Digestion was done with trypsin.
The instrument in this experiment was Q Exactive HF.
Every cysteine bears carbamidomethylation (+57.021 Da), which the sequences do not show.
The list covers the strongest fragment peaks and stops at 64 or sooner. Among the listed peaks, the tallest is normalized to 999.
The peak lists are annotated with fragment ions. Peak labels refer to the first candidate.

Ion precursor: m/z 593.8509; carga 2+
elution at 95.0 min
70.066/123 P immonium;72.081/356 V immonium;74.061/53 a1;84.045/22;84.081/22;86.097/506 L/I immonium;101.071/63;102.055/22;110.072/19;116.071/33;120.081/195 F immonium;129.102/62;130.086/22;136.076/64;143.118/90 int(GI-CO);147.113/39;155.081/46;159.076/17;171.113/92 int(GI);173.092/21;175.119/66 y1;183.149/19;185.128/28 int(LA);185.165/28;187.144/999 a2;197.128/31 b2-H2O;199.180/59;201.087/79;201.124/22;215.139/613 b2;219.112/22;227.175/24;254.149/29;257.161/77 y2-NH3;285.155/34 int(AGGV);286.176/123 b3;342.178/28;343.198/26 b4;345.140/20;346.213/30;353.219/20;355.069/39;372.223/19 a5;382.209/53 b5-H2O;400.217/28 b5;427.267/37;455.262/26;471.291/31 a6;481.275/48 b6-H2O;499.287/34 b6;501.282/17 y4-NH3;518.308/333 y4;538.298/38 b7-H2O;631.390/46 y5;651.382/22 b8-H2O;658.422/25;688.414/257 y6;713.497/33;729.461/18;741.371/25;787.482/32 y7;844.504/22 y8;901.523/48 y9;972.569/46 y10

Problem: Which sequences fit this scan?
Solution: {"TLAGGVGIPFVR": "near certain, 99%"}

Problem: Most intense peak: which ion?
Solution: It is a2 at m/z 187.144: the first 2 residues (TL), charge 1+, minus CO.